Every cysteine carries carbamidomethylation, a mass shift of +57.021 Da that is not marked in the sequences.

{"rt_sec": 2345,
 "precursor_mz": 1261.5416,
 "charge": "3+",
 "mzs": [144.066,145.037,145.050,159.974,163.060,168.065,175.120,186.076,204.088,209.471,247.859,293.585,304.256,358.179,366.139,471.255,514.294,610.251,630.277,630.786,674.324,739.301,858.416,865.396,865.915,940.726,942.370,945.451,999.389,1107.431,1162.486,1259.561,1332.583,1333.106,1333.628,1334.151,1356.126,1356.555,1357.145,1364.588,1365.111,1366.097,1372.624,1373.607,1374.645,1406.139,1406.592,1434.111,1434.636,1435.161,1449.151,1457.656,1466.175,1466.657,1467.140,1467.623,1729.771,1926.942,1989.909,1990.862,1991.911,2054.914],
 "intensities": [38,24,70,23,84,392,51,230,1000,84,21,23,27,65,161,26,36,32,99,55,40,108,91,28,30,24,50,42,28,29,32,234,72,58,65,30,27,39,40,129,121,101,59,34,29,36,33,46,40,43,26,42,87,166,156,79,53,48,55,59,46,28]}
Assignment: N[Glycan:HexNAc2Hex4]ETQHEPYPLM[Oxidation]LPGCSPSCPLER (prob. 0.90)
Modifications: an N-glycan of composition HexNAc2Hex4 on N1 and oxidation on M11; Calculated monoisotopic mass: 3781.5791 Da; Mass error: +6.3 ppm; Matched intensity: 61%; Protein match: Prostatic acid phosphatase (ACP3, P15309); Position in protein: 333-355; Taxon: Homo sapiens; Measured neutral mass: 3781.603 Da; Order not fixed by the main ion series: N1-H5, P7-Y8, P9-M11, G14-C15, P17-S18, P20-E22
What each peak is: 175.120 = y1, 514.294 = y4, 674.324 = y5, 858.416 = y7, 945.451 = y8, 1162.486 = y10, 1259.561 = y11, 630.277 = y11++, 1372.624 = y12, 865.396 = y15++, 1989.909 = y17, 610.251 = b5, 739.301 = b6, 2054.914 = b18, 144.066 = ox HexNAc fragment, 168.065 = ox HexNAc-2H2O, 186.076 = ox HexNAc-H2O, 204.088 = ox HexNAc, 366.139 = ox HexHexNAc, 1364.588 = Y0++, 1466.175 = Y1++, 1729.771 = Y4++, 358.179 = int(PLM[Oxidation]), 471.255 = int(PYPL)

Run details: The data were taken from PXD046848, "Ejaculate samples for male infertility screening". Sample: Homo sapiens. Sample conditions: material: spermatozoa; clinical group: healthy normozoospermic fertile. Proteins were digested with trypsin. Instrument of acquisition: Q Exactive HF.